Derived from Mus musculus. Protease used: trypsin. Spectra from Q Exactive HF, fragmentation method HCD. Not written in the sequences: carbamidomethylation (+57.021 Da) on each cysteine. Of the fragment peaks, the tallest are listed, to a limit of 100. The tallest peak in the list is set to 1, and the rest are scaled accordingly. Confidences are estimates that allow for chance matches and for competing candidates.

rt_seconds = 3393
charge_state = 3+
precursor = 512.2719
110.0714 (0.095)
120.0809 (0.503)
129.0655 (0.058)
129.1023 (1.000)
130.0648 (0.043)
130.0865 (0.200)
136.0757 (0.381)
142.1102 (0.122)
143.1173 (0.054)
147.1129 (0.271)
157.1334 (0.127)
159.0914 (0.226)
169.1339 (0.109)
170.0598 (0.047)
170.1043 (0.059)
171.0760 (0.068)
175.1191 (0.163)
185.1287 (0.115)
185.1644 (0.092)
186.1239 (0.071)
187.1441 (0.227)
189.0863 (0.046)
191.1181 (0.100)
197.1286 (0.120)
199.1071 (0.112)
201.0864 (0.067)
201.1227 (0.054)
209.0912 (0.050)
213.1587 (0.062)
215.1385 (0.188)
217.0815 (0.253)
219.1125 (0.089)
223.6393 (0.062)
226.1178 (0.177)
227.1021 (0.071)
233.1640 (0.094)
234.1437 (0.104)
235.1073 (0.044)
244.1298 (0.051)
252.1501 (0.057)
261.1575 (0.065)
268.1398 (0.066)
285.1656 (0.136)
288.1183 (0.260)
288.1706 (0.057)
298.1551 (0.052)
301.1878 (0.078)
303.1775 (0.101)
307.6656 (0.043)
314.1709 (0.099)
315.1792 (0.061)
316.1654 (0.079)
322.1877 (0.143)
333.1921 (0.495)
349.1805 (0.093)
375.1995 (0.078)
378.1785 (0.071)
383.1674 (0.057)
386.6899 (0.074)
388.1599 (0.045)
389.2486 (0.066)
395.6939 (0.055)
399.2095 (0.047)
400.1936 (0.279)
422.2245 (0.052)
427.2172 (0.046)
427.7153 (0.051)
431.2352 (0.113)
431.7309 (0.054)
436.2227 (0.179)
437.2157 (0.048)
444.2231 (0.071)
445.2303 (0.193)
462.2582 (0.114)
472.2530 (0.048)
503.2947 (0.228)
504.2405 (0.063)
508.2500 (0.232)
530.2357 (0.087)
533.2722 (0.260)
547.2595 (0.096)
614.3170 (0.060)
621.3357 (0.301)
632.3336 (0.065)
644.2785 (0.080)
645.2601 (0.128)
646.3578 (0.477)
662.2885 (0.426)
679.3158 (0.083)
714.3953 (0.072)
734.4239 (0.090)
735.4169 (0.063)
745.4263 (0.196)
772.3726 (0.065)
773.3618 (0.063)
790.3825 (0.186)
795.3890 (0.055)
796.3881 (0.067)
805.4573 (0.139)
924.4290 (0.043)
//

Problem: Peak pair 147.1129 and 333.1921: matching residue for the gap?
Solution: Measured gap 186.0792 versus residue mass 186.0793: a match to tryptophan (W).

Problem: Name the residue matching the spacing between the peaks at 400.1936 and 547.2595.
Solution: The gap amounts to 147.0659; the matching residue is phenylalanine (F) at residue mass 147.0684.

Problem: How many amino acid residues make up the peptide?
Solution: Residues: 12.

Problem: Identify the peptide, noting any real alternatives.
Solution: QRN[Deamidated]FDKVLAEWK
Confidence: 0.98

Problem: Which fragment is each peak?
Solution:
- y1, 147.1129
- y2, 333.1921
- y4, 533.2722
- y5, 646.3578
- y6, 745.4263
- b2, 285.1656
- b3, 400.1936
- b4, 547.2595
- b5, 662.2885
- b6, 790.3825
- b6++, 395.6939
- b7++, 445.2303
- y1-H2O, 129.1023
- y1-NH3, 130.0865
- y2-H2O, 315.1792
- y2-NH3, 316.1654
- y3-H2O, 444.2231
- b2-NH3, 268.1398
- b3-NH3, 383.1674
- b4-NH3, 530.2357
- b5-H2O, 644.2785
- b5-NH3, 645.2601
- b6-H2O, 772.3726
- b6-NH3, 773.3618
- b6-H2O++, 386.6899
- b7-H2O++, 436.2227
- internal LAE, 314.1709
- imm F, 120.0809
- imm W, 159.0914

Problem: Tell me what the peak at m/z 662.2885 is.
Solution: The peak at m/z 662.2885 is b5: the first 5 residues (QRNFD), charge 1+.

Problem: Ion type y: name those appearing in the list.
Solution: y1, y2, y4, y5 and y6.

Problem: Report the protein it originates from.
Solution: Myosin-3 (Myh3, P13541), residues 1447 to 1458; it is shared, with other genes numbering 2.

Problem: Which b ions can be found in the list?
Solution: b2, b3, b4, b5, b6 and b7.